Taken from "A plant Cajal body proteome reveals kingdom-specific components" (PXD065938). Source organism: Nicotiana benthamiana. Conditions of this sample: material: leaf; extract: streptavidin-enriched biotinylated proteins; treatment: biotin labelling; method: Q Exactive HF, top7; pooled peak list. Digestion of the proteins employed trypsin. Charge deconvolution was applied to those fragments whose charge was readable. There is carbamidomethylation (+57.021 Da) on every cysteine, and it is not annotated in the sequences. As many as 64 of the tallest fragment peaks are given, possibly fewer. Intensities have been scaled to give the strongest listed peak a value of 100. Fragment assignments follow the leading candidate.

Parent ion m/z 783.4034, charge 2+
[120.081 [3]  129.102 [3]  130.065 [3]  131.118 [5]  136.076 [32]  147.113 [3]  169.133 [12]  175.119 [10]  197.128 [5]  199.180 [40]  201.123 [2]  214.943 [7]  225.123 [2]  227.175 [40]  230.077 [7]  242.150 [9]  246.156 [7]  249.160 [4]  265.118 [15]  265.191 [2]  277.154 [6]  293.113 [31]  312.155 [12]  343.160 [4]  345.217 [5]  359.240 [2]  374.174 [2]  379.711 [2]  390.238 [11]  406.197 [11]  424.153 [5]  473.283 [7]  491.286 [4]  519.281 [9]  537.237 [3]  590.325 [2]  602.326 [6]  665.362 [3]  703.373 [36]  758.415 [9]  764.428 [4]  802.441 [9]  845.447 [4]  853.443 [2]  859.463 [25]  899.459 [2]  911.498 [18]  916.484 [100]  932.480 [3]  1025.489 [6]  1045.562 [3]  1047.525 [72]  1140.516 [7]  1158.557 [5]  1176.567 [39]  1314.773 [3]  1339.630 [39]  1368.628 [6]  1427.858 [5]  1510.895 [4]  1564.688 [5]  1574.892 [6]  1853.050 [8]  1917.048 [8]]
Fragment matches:
175.12 → y1
246.16 → y2
359.24 → y3
473.28 → y4
602.33 → y5
703.37 → y6
802.44 → y7
859.46 → y8
916.48 → y9
1047.53 → y10
1176.57 → y11
1339.63 → y12
227.18 → b2
390.24 → b3
519.28 → b4
899.46 → y9-NH3
1158.56 → y11-H2O
199.18 → a2
491.29 → a4
201.12 → int(VT)
249.16 → int(LY-CO)
265.12 → int(YE-CO)
277.15 → int(LY)
293.11 → int(YE)
406.20 → int(LYE)
424.15 → int(YEM)
537.24 → int(LYEM)
136.08 → immonium Y
Top candidate: ILYEMGGVTENIAR, 99%
PTMs: none | Elemental formula: C68H112N18O22S | Error: +0.2 ppm | Share of listed intensity explained: 75% | Cleavages seen: 12 of 13 | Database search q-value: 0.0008 | Source protein: Large ribosomal subunit protein uL16c (rpl16, Q3C1L8)